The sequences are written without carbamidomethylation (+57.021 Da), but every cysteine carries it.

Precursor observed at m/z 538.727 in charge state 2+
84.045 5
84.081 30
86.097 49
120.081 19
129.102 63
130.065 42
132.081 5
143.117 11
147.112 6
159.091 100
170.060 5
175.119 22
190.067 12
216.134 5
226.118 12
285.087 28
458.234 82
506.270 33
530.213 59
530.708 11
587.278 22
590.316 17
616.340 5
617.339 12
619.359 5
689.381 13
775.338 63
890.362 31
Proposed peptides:
1. WDGMEPGER (confidence 99%)
PTMs: none | Molecular formula: C45H65N13O16S | Calculated monoisotopic mass: 1075.4393 Da | Matched intensity: 50% | Bonds covered: 5 of 8 | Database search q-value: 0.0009 | Organism: Pseudomonas putida | Precursor neutral mass: 1075.439 Da | Residues whose order the peaks leave open: G3-M4, P6-E8
Peak labels: 84.045: imm. E-H2O, 159.091: imm. W, 175.119: y(1), 458.234: y(4), 530.213: prec-NH3²⁺, 587.278: y(5), 775.338: y(7), 890.362: y(8)

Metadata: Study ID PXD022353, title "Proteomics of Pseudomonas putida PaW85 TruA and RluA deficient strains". Species sampled: Pseudomonas putida KT2440. Recorded for this sample: strain: PaW85 (KT2440 isogenic); material: whole cells; genotype: wild type; medium: M9 glucose + casamino acids; time: mid-log phase. The digest was prepared with trypsin. Run on LTQ Orbitrap XL.